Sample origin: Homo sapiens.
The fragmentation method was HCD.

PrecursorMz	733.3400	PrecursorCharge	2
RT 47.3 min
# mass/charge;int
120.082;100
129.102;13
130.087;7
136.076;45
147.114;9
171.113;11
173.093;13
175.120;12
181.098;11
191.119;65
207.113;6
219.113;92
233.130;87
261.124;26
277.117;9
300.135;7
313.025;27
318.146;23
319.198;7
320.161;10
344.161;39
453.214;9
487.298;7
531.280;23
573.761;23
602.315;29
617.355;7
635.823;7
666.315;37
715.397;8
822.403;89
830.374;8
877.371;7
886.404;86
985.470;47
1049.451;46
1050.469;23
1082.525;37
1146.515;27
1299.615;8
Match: FATPYGYAM[+15.9949]ETAK
Conf.: 99%
Chemical formula: C67H96N14O21S
Precursor mass error: +4.0 ppm
Intensity explained: 82%
Precursor neutral mass: 1464.665 Da
Peak identities: 147.11 y1; 319.20 y3; 666.32 y6; 886.40 y8; 1049.45 y9; 1146.52 y10; 573.76 y10^2+; 219.11 b2; 320.16 b3; 129.10 y1-H2O; 130.09 y1-NH3; 531.28 y5-CH4SO; 602.32 y6-CH4SO; 822.40 y8-CH4SO; 985.47 y9-CH4SO; 1082.53 y10-CH4SO; 191.12 a2; 173.09 internal AT; 233.13 internal PY-CO; 261.12 internal PY; 318.15 internal PYG; 120.08 imm F; 136.08 imm Y